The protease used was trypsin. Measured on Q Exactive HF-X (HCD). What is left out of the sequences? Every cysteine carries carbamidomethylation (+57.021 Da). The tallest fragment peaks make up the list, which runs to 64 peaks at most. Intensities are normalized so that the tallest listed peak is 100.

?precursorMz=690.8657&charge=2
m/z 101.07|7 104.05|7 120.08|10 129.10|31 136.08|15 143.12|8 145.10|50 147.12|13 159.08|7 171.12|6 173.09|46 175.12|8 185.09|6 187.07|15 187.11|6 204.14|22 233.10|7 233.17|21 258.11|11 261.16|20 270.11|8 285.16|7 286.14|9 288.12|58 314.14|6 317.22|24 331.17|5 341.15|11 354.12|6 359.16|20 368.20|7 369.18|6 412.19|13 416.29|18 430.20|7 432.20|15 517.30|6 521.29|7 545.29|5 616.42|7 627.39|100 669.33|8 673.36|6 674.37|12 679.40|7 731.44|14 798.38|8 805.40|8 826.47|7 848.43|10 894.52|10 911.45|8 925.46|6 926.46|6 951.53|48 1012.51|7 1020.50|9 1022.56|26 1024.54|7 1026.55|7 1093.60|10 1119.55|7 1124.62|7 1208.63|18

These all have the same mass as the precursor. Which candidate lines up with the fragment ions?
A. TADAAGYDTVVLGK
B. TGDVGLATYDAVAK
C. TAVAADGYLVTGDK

TADAAGYDTVVLGK, choice A. How many b and y ions match? 13 for A, 5 for B and 4 for C.

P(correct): 0.99
Peaks accounted for:
m/z 129.10: y1-H2O
m/z 136.08: immonium Y
m/z 143.12: internal-LG-CO
m/z 145.10: a2
m/z 147.12: y1
m/z 159.08: internal-AD-CO
m/z 171.12: internal-LG
m/z 173.09: b2
m/z 187.07: internal-AD
m/z 187.11: y2-NH3
m/z 204.14: y2
m/z 258.11: internal-ADA
m/z 270.11: b3-H2O
m/z 288.12: b3
m/z 317.22: y3
m/z 331.17: a4
m/z 341.15: b4-H2O
m/z 359.16: b4
m/z 412.19: b5-H2O
m/z 416.29: y4
m/z 430.20: b5
m/z 616.42: y6
m/z 731.44: y7
m/z 951.53: y9
m/z 1022.56: y10
m/z 1093.60: y11
m/z 1208.63: y12